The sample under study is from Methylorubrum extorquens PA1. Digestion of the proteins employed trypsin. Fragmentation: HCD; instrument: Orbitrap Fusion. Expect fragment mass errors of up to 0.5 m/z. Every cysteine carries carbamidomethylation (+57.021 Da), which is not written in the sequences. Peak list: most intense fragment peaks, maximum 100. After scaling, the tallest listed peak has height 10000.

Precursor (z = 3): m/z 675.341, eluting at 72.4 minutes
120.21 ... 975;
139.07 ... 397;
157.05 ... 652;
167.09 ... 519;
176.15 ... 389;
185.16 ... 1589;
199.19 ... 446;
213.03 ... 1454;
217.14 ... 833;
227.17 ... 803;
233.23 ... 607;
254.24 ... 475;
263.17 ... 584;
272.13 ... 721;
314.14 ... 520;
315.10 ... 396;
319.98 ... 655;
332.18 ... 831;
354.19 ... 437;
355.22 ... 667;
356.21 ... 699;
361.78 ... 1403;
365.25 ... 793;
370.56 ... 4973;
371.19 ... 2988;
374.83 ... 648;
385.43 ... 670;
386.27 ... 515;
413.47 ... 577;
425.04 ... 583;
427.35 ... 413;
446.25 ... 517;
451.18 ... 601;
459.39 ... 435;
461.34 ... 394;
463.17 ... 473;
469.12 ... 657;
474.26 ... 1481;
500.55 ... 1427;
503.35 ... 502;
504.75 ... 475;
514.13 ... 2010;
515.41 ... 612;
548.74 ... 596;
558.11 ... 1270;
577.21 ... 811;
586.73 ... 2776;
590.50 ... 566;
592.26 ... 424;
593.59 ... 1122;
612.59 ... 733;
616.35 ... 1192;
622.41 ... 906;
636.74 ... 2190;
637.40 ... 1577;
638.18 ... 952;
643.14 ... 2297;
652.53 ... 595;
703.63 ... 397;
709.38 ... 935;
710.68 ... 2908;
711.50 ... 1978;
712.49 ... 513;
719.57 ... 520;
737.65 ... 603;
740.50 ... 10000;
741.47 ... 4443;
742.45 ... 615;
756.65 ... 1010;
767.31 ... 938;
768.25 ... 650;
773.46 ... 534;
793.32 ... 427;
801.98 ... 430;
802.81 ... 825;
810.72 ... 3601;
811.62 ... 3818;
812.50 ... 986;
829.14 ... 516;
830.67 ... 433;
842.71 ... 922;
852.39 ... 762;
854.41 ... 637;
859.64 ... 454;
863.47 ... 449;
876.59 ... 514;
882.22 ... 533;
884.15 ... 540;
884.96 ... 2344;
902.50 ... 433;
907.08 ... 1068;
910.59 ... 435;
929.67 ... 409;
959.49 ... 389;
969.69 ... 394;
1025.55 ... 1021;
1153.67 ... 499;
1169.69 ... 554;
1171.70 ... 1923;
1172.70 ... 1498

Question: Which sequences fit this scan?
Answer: DPEGRPTVFDGLPEELPR
Chance of being right: 0.99

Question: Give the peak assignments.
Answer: 120.21 [immonium F], 185.16 [a(2)], 213.03 [b(2)], 272.13 [y(2)], 314.14 [a(3)], 370.56 [y(6)++], 500.55 [b(9)++], 514.13 [y(4)], 558.11 [b(10)++], 586.73 [y(10)++ or b(11)++], 636.74 [y(11)++], 637.40 [y(17)+++], 643.14 [b(12)++ or y(5)], 740.50 [y(6)], 741.47 [y(6) M+1], 811.62 [b(15)-H2O++], 852.39 [b(8)], 910.59 [y(8)], 1025.55 [y(9)], 1171.70 [b(11)]

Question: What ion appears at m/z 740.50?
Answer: The ion observed at m/z 740.50 is y(6). It represents the last 6 residues (PEELPR), charge 1+.

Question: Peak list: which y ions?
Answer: y2, y4, y6, y8, y9, y11 and y17.

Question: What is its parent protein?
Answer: Pseudouridine synthase (KEC54_21785, A0AAX3WC06), residues 98 to 115.

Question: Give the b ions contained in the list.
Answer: b2, b8, b9, b10 and b11.